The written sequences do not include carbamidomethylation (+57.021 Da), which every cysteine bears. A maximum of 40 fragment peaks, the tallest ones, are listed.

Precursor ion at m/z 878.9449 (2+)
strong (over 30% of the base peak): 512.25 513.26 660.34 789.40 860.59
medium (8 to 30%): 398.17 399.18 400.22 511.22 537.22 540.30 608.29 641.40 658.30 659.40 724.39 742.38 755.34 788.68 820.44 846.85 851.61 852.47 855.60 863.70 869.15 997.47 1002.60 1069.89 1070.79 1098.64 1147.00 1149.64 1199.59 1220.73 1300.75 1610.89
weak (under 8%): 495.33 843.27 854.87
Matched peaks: 537.22 (y4) | 608.29 (y5 +A) | 755.34 (y6 +F) | 997.47 (y8 +LE) | 1098.64 (y9 +T) | 1199.59 (y10 +T) | 1300.75 (y11 +T) | 659.40 (b6) | 1002.60 (b9 +TLE) | 1149.64 (b10 +F) | 1220.73 (b11 +A) | 1610.89 (b14 +M(ox)QD) | 540.30 (b5-18) | 641.40 (b6-18) | 742.38 (b7-18) | 855.60 (b8-18)
Peptide matches:
  (+26)-LGFITTTLEFAM(ox)QDK - 0.85
Monoisotopic mass: 1755.8753 Da
Explained intensity: 33%
Backbone bonds with an ion: 8 of 14
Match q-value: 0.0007
Stretches of unproven order: L1-I4, L8-E9, M12-D14

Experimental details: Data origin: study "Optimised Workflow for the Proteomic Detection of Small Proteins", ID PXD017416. Source organism: Bacillus subtilis subsp. subtilis str. 168. enzyme=trypsin. MS2 fragmentation method: CID. MS2 resolution: low (0.5 m/z tolerance).